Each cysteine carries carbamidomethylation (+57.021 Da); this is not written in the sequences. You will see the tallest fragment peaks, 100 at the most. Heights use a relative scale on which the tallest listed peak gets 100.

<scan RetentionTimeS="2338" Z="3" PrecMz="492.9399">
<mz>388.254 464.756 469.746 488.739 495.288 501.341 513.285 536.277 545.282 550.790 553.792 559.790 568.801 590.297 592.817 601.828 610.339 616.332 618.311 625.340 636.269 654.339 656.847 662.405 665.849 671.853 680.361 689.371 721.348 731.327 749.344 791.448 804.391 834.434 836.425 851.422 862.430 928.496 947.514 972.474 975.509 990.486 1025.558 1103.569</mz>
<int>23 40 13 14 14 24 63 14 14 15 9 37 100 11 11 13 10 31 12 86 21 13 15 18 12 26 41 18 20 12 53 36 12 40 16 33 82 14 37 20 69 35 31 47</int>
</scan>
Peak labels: 388.254 y3; 495.288 b5; 501.341 y4; 559.790 y10-H2O++; 568.801 y10++; 616.332 y11-H2O++; 625.340 y11++; 654.339 y5; 680.361 y12-H2O++; 689.371 y12++; 851.422 y7-H2O
Putative peptide: VQLPGLSQELLQK and an aluminium ion in place of three protons (+23.958 Da), position not fixed by the fragments
Match confidence: strong
Measured neutral mass: 1475.798 Da

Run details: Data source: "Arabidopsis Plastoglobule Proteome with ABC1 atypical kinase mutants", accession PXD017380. Biological source: Arabidopsis thaliana. Experimental condition: strain: Col-0; time: 2.5 weeks growth; medium: soil, 16 hour photoperiod. enzyme=trypsin. Acquired on Q Exactive.